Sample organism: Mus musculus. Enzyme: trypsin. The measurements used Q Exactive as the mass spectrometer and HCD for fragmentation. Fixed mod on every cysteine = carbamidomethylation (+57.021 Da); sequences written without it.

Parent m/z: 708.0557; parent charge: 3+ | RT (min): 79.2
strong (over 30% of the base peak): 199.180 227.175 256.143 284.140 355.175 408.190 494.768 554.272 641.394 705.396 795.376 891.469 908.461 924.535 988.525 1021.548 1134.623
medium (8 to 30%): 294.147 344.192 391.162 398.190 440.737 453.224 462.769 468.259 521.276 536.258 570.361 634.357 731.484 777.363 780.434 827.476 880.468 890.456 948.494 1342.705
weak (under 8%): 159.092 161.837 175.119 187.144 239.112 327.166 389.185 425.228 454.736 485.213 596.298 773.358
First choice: LLPAFHTPSGIPWALLNM[Oxidation]K
Confidence: 0.99
Molecular formula: C101H156N24O24S | Theoretical neutral mass: 2121.1445 Da | Error: +0.4 ppm | Bond coverage: 10 of 18 | Precursor neutral mass: 2121.145 Da | Residues whose order the peaks leave open: P3-T7, P8-G10, M18-K19
Annotation:
- 294.147: y2
- 408.190: y3
- 521.276: y4
- 634.357: y5
- 705.396: y6
- 891.469: y7
- 988.525: y8
- 494.768: y8 2+
- 1342.705: y12
- 948.494: y17 2+
- 227.175: b2
- 780.434: b7
- 1021.548: b10
- 1134.623: b11
- 344.192: y3-CH4SO
- 391.162: y3-NH3
- 570.361: y5-CH4SO
- 641.394: y6-CH4SO
- 827.476: y7-CH4SO
- 462.769: y8-CH4SO 2+
- 199.180: a2
- 239.112: internal-HT
- 256.143: internal-PW-CO
- 284.140: internal-PW
- 355.175: internal-PWA
- 453.224: internal-PAFH
- 468.259: internal-IPWA
- 554.272: internal-PAFHT
- 159.092: immonium W